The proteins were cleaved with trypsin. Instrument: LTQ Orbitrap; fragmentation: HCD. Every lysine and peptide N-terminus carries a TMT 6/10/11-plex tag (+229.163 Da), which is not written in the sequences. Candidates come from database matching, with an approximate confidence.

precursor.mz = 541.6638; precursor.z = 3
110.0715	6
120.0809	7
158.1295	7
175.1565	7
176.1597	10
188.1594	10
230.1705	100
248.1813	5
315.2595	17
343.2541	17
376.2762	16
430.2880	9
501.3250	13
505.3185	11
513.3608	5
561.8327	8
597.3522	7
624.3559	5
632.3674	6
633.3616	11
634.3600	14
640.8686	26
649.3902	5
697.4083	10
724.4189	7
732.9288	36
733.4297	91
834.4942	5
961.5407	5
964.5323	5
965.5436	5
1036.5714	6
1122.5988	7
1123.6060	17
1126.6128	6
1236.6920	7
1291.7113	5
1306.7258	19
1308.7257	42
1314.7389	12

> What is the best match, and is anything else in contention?
ISAMKEEK
Match probability: 99%

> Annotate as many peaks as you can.
230.1705 cleaved tag, 315.2595 a1, 343.2541 b1, 376.2762 y1, 430.2880 b2, 501.3250 b3, 505.3185 y2, 561.8327 y5++, 597.3522 y6++, 624.3559 b7++, 632.3674 b4, 634.3600 y3, 640.8686 y7++

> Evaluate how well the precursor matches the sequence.
Since the calculated m/z is 541.6633, the error works out to +0.9 ppm.

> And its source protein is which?
Structural maintenance of chromosomes protein 3 (SMC3, Q9UQE7), residues 281 to 288.

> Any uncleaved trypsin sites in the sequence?
No cut occurred after K5, so the count is 1.

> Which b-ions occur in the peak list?
b1, b2, b3, b4 and b7.